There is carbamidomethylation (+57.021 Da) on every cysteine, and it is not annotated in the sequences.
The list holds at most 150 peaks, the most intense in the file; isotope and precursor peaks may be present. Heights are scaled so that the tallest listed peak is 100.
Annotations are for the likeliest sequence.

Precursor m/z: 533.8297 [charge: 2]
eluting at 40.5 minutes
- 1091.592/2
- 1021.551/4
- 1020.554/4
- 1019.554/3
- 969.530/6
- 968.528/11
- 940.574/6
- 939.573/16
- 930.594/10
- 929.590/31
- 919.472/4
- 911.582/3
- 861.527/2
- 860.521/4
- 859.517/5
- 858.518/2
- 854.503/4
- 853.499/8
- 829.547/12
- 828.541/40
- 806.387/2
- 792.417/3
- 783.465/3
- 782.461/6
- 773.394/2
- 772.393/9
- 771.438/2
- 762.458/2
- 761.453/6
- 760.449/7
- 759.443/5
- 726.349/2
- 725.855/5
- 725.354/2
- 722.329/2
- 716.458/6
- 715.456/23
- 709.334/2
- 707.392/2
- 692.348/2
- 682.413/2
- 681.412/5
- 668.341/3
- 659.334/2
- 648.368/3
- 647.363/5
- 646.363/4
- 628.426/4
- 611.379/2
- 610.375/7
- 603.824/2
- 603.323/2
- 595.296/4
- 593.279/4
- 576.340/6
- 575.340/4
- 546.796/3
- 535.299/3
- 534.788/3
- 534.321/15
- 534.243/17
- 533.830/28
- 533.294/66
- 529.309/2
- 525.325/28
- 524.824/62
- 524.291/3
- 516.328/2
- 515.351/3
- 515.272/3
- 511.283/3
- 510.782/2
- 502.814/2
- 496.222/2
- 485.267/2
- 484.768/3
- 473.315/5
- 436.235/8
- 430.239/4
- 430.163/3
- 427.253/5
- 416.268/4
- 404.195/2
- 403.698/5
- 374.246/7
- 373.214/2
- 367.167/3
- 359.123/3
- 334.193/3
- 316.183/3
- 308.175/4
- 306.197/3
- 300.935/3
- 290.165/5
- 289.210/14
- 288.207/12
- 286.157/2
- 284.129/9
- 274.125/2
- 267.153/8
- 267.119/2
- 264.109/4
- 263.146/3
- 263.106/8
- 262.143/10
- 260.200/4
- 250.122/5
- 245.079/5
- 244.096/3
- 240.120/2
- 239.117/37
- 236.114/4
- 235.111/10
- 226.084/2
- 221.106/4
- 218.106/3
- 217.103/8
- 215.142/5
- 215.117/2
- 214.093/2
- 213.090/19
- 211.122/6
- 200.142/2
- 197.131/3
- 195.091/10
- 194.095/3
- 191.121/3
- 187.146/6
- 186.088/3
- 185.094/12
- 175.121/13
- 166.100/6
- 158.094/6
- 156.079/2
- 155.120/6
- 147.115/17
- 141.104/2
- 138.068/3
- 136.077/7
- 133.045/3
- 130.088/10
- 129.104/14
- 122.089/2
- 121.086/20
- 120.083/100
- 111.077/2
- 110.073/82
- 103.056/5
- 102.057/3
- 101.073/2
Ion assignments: y1 +R (175.121), y3 +LQ (416.268), y5 +LV (628.426), y6 +S (715.456), y7 +I (828.541), y8 +T (929.590), b2 +HT (239.117), y1-NH3 (158.094), y2-NH3 (286.157), y8-H2O (911.582), b2-H2O (221.106), b3-H2O (334.193), a2 (211.122), parent-H2O^2+ (524.824), parent^2+ (533.830), imm(Q) (101.073), imm(H) (110.073), imm(H) isotope (111.077), b2 isotope (240.120), parent-H2O^2+ isotope (525.325), y6 isotope (716.458), y7 isotope (829.547), y8 isotope (930.594)
Proposed peptide: HTISLVLQR - 98%
Bonds covered: 6 of 8; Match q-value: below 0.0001; From protein: ABC transporter ATP-binding protein/permease (MX635_11705, A0AAW8RHD1); Residues: 405-413; Species: Carnobacterium divergens; Order not shown by the fragments: L5-V6, L7-Q8

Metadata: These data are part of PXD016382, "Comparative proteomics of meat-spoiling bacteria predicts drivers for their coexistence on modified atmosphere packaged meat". Experimental condition: material: bacterial cells; medium: meat simulation medium; time: exponential growth phase. Protease for the digest: trypsin. Tandem mass spectra were obtained on Q Exactive HF-X by means of HCD fragmentation.